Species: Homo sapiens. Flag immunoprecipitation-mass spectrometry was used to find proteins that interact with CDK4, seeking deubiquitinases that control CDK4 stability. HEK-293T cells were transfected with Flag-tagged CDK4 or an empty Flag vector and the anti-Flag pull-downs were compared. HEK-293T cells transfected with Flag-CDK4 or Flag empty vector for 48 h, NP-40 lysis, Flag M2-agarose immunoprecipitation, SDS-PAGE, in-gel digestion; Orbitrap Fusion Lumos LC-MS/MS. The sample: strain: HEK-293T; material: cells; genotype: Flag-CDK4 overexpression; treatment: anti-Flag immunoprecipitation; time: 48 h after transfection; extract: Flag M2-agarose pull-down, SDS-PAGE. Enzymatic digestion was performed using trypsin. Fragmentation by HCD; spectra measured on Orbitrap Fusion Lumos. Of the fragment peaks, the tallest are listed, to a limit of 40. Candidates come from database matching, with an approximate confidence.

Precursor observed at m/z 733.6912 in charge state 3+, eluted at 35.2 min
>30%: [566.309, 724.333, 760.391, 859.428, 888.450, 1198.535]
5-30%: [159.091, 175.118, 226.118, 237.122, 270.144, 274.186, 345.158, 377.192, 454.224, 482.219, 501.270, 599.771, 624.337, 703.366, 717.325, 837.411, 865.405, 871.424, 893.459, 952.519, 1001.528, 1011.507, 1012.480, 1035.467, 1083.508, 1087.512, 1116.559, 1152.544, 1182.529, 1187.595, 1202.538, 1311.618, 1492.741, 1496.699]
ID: LGC[Propionamide]HPQTGFADIQGHPFFR
Certainty: likely, 70%
Other possibilities: none found
What each peak is:
m/z 175.118: y1
m/z 226.118: internal PQ
m/z 345.158: b3
m/z 454.224: a4
m/z 482.219: b4
m/z 501.270: y8++
m/z 566.309: y4
m/z 599.771: b11++
m/z 703.366: y5
m/z 760.391: y6
m/z 837.411: a8
m/z 859.428: y15++
m/z 865.405: b8
m/z 871.424: y7-NH3
m/z 888.450: y7
m/z 1001.528: y8
m/z 1012.480: b9
m/z 1083.508: b10
m/z 1116.559: y9
m/z 1187.595: y10
m/z 1198.535: b11
m/z 1311.618: b12
m/z 1492.741: y13
m/z 1496.699: b14